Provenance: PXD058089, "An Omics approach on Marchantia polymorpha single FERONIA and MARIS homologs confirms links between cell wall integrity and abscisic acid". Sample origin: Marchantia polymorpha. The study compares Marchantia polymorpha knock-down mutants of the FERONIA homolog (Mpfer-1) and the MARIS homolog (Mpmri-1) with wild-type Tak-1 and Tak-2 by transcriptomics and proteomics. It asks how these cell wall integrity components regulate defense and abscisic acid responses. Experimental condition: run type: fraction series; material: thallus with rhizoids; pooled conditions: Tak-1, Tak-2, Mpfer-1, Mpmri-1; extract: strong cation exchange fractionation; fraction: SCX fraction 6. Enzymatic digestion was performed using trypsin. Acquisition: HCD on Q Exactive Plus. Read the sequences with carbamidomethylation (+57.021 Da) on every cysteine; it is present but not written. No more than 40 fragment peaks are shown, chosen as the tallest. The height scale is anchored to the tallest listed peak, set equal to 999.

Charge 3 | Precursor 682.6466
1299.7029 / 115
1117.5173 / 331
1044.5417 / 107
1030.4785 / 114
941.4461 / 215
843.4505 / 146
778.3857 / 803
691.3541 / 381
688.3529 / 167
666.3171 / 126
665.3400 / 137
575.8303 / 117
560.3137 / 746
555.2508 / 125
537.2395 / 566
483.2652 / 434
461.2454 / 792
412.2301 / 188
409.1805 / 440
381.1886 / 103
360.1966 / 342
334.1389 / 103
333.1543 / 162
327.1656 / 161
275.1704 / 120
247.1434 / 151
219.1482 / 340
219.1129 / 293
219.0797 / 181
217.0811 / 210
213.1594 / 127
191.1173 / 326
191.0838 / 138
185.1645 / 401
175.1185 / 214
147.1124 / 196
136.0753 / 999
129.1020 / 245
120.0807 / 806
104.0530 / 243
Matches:
#1 AFNPTQSEETYSMVTANR (confidence 0.99)
PTMs: none | Chemical formula: C86H132N24O32S | Intensity explained: 59% | Organism: Marchantia polymorpha | Observed mass: 2044.918 Da | Stretches of unproven order: A1-F2, P4-T10, A16-N17
Annotation: 104.05 -> imm. M, 120.08 -> imm. F, 136.08 -> imm. Y, 175.12 -> y1, 191.08 -> int. SM-CO, 191.12 -> a2, 217.08 -> int. SE, 219.08 -> int. SM, 219.11 -> b2, 327.17 -> int. PTQ, 333.15 -> b3, 360.20 -> y3, 461.25 -> y4, 560.31 -> y5, 691.35 -> y6, 778.39 -> y7, 941.45 -> y8